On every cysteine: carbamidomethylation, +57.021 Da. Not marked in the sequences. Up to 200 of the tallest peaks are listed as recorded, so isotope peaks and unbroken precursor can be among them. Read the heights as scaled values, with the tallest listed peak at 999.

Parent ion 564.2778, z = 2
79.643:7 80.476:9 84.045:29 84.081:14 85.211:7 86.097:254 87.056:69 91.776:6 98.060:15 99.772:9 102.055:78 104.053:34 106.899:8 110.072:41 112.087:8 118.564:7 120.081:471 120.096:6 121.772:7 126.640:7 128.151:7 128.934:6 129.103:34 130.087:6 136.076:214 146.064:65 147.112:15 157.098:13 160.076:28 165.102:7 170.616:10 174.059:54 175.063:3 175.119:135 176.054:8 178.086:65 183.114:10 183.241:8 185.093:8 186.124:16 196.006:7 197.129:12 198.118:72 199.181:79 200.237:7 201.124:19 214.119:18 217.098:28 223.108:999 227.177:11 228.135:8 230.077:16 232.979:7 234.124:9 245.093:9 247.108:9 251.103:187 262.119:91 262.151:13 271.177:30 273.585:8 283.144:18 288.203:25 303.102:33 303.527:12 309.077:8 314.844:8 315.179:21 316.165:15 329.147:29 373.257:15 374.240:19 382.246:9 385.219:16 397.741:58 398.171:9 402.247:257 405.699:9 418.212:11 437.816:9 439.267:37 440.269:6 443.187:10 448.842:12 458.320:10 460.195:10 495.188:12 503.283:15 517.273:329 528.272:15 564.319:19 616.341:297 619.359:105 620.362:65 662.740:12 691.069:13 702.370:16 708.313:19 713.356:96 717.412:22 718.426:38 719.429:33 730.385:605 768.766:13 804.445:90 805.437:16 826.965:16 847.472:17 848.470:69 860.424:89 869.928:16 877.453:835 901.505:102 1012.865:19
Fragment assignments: imm L/I 86.097, imm N 87.056, imm R-NH3 112.087, imm F 120.081, imm Y 136.076, y1 175.119, internal NV-CO 186.124, internal NV 214.119, a2 223.108, internal NI 228.135, internal DN 230.077, internal FN-CO 234.124, b2 251.103, internal FN 262.119, y2-NH3 271.177, y2 288.203, internal NVD 329.147, y3-NH3 385.219, b3 398.171, y3 402.247, internal NVDN 443.187, b4-NH3 495.188, y4 517.273, y5 616.341, y6-NH3 713.356, y6 730.385, y7-NH3 860.424, y7 877.453
Peptide candidates: {"SYFNVDNIR": "99%"}
Chemical formula: C50H74N14O16 | Precursor error: +0.3 ppm | Intensity explained: 72% | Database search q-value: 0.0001 | Source protein: T-complex protein 1 subunit theta (G4VPS5) | Neutral mass: 1126.541 Da | Residues the ladder does not order: S1-Y2

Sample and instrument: Derived from Schistosoma mansoni. The study maps the proteins of the esophagus and gut of adult Schistosoma mansoni to find vaccine candidates targeted by protective immunity. Dissected esophageal fragments and male heads were compared by shotgun proteomics with the posterior third of the male body, used as a reference proteome for relative quantification. Sample details: material: esophageal fragment; time: adult, 45 days after mouse infection. The digest was prepared with trypsin.